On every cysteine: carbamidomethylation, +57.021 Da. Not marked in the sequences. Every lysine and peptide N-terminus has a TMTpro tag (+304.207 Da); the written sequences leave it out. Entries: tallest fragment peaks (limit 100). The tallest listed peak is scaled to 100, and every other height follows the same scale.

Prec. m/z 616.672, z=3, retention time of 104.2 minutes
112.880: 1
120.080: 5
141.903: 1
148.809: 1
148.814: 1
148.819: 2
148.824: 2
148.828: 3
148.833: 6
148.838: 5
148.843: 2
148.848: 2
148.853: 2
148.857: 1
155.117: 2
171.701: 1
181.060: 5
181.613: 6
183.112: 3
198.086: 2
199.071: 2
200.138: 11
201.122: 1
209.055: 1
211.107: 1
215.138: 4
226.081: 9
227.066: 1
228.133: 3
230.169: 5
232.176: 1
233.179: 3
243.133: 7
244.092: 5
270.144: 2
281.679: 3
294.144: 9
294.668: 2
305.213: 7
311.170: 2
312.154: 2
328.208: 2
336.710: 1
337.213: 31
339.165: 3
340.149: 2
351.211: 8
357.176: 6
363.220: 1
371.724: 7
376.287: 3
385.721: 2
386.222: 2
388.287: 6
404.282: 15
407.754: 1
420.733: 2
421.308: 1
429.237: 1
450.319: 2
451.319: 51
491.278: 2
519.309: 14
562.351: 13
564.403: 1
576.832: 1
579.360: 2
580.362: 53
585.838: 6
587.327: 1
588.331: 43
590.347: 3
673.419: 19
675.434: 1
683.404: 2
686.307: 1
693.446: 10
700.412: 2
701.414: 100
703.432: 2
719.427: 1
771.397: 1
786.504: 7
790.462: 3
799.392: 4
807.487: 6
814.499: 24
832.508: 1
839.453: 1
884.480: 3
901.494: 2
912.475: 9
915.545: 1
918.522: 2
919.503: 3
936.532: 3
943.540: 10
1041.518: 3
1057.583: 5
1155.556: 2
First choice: VDS(+79.97)LLENLEK [almost certain]
Modifications: phosphorylation on S3
Molecular formula: C66[13C]14H137N14[15N]4O28P
Calculated monoisotopic mass: 1846.9938 Da
Bond coverage: 9 of 9
Measured neutral mass: 1846.994 Da
Stretches of unproven order: none
Annotation:
200.138 internal NL-CO
215.138 internal LE-CO
226.081 internal EN-H2O
228.133 internal NL
243.133 internal LE
244.092 internal EN
281.679 y2-H2O 2+
305.213 intact tag
339.165 internal LEN-H2O
357.176 internal LEN
376.287 a1
404.282 b1
451.319 y1
519.309 b2
562.351 y2-H2O
580.362 y2
588.331 b3-H3PO4
675.434 y3-H2O
686.307 b3
693.446 y3
701.414 b4-H3PO4
771.397 a4
790.462 y4-NH3
799.392 b4
807.487 y4
814.499 b5-H3PO4
884.480 a5
912.475 b5
918.522 y5-H2O
919.503 y5-NH3
936.532 y5
943.540 b6-H3PO4
1041.518 b6
1057.583 b7-H3PO4
1155.556 b7

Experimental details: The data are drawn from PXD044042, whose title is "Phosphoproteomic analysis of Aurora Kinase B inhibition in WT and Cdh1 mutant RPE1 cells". Sample from Homo sapiens. Sample conditions: strain: RPE1; material: cells; tmt mix: wild type and Cdh1 mutant, barasertib and untreated. Digestion of the proteins employed trypsin. Peptides were fragmented with HCD and the spectra were recorded on Orbitrap Eclipse.